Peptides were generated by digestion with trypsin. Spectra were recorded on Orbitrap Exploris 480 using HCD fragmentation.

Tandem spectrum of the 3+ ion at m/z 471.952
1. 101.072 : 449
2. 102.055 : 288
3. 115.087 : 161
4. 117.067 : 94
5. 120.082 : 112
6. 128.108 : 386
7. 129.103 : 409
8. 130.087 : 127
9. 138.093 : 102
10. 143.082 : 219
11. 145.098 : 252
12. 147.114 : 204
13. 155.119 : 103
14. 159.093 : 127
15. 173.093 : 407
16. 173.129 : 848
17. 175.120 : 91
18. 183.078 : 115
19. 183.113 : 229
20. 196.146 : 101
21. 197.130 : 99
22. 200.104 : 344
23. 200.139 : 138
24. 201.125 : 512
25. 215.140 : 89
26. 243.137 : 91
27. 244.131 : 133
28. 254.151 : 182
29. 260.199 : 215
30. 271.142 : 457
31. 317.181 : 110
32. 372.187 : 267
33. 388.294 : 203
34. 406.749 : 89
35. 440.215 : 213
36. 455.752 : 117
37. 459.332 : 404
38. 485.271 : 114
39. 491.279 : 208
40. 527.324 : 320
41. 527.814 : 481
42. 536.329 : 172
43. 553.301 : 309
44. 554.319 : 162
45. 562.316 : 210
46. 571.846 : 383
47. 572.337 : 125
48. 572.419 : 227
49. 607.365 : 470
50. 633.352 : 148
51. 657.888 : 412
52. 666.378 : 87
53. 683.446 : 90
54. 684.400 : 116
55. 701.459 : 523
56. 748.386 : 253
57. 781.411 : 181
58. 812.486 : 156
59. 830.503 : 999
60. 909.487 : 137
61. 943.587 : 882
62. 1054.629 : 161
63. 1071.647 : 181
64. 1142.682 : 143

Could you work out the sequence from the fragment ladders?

Neutral mass 1412.834 Da (precursor m/z 471.952, 3+).

The y series goes from the C-terminus, and its starting value is water plus a proton (19.018):
y1 147.114: +128.096 = K
y2 260.199: +113.085 = L/I
y3 388.294: +128.095 = K
y4 459.332: +71.038 = A
y5 572.419: +113.087 = L/I
y6 701.459: +129.040 = E
y7 830.503: +129.044 = E
y8 943.587: +113.084 = L/I
y9 1071.647: +128.060 = Q
y10 1142.682: +71.035 = A
Remainder from the last y ion to MH+: 271.16 = an unresolved gap

That gives [271.16 Da]AQLEELAKLK; these steps do not settle the rest. L = Leu or Ile.

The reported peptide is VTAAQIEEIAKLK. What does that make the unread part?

271.16 = VTA (calculated 271.153)
Calculated mass 1412.824 Da; observed 1412.834 Da.

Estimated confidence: 99%
Peak labels:
  101.072 imm. Q
  102.055 imm. E
  115.087 internal-AA-CO
  129.103 y1-H2O
  130.087 y1-NH3
  143.082 internal-AA
  145.098 internal-TA-CO
  147.114 y1
  173.093 internal-TA
  173.129 a2
  183.113 b2-H2O
  200.104 internal-AQ
  200.139 internal-AK
  201.125 b2
  215.140 internal-IE-CO
  243.137 internal-IE
  244.131 internal-TAA
  254.151 b3-H2O
  260.199 y2
  271.142 internal-AAQ
  372.187 internal-TAAQ
  388.294 y3
  406.749 y7-H2O²⁺
  459.332 y4
  527.324 y9-H2O²⁺
  527.814 y9-NH3²⁺
  536.329 y9²⁺
  571.846 y10²⁺
  572.419 y5
  607.365 y11²⁺
  657.888 y12²⁺
  683.446 y6-H2O
  701.459 y6
  812.486 y7-H2O
  830.503 y7
  943.587 y8
  1054.629 y9-NH3
  1071.647 y9
  1142.682 y10